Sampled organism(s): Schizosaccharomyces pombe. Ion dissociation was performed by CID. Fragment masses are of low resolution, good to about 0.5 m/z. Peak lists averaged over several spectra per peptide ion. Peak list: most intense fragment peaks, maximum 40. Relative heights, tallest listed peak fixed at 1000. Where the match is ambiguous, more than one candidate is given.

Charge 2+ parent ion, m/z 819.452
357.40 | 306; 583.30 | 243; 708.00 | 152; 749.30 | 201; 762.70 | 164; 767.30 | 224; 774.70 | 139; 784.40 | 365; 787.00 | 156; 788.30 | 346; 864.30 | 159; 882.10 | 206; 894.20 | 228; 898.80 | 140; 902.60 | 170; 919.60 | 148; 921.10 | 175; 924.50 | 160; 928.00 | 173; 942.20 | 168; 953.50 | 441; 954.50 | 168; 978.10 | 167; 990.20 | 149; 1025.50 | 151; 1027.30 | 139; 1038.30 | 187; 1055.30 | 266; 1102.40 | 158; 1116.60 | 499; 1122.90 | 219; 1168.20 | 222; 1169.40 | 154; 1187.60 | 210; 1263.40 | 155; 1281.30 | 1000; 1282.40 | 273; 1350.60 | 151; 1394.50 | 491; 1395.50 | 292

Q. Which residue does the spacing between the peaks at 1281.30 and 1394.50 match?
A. Difference 113.20, in line with leucine or isoleucine (L/I) (residue mass 113.08).

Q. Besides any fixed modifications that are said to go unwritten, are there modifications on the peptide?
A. None.

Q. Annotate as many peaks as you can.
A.
y3: 357.40
y5: 583.30
y7: 767.30
y9: 953.50
y10: 1116.60
y11: 1187.60
y12: 1350.60
b9: 942.20
b10: 1055.30
b11: 1168.20
b12: 1281.30
b13: 1394.50
y8-H2O: 864.30
b12-H2O: 1263.40
a10: 1027.30
y9 isotope: 954.50
b12 isotope: 1282.40
b13 isotope: 1395.50

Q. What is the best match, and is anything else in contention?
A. MGVYAYADALLIIPK
Match confidence: 99%

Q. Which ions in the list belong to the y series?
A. y3, y5, y7, y9, y10, y11 and y12.